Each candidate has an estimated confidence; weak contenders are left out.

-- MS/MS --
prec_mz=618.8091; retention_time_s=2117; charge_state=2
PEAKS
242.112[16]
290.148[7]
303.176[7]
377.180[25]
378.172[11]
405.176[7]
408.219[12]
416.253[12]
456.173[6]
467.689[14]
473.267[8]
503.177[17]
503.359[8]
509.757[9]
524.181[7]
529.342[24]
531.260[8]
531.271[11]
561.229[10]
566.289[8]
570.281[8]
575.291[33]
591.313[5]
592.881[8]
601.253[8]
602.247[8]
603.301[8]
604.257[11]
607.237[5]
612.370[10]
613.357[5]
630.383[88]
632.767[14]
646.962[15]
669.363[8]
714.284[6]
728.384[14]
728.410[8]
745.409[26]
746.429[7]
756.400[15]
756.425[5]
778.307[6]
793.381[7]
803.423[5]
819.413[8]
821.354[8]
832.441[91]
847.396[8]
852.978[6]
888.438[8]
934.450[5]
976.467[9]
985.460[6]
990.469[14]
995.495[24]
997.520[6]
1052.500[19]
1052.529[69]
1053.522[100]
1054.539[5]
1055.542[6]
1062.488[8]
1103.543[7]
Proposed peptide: SPGYSDTLLQR, near certain, 99%
Formula: C53H85N15O19; Calculated monoisotopic mass: 1235.6146 Da; Mass error: -8.9 ppm; Intensity explained: 51%; Observed mass: 1235.604 Da; Peptide ends: one end was not made by the enzyme; Residues whose order the peaks leave open: none
Assigned peaks: 303.176 (y2 +QR), 416.253 (y3 +L), 529.342 (y4 +L), 630.383 (y5 +T), 745.409 (y6 +D), 832.441 (y7 +S), 995.495 (y8 +Y), 1052.529 (y9 +G), 575.291 (y10++ +P), 242.112 (b3 +SPG), 405.176 (b4 +Y), 607.237 (b6 +SD), 821.354 (b8 +TL), 934.450 (b9 +L), 1062.488 (b10 +Q), 612.370 (y5-H2O), 613.357 (y5-NH3), 728.384 (y6-NH3), 408.219 (y7-NH3++), 566.289 (y10-H2O++), 377.180 (a4)

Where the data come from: Experimental condition: organism: Macaca fascicularis; material: sperm. Cleaved with trypsin. Measurements were performed with timsTOF Pro as the instrument.